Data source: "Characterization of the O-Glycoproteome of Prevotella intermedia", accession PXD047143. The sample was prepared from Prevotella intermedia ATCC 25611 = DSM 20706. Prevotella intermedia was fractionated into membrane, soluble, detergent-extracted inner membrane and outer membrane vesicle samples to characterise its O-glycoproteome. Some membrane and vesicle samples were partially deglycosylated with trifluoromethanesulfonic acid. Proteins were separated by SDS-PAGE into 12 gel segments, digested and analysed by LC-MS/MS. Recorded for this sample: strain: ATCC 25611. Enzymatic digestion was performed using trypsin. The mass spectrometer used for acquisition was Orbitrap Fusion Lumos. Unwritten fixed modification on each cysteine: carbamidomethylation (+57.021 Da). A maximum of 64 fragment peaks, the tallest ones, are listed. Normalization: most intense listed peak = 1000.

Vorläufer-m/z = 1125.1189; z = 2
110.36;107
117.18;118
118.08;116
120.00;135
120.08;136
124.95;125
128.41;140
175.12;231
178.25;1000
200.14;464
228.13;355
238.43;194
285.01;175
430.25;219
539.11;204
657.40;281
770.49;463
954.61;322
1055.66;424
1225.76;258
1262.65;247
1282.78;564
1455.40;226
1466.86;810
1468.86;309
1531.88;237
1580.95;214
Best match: NIFSSGITM[+15.9949]GGLTAILANALIR, fairly confident, 90%
Mods: oxidation on M9; Elemental formula: C99H169N27O30S; Mass error: -0.8 ppm; Bond coverage: 8 of 21; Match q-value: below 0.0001
Annotated peaks: 175.12 [y1] | 657.40 [y6] | 770.49 [y7] | 954.61 [y9] | 1055.66 [y10] | 1225.76 [y12] | 1282.78 [y13] | 228.13 [b2] | 1466.86 [y15-CH4SO] | 200.14 [a2] | 120.08 [imm. F]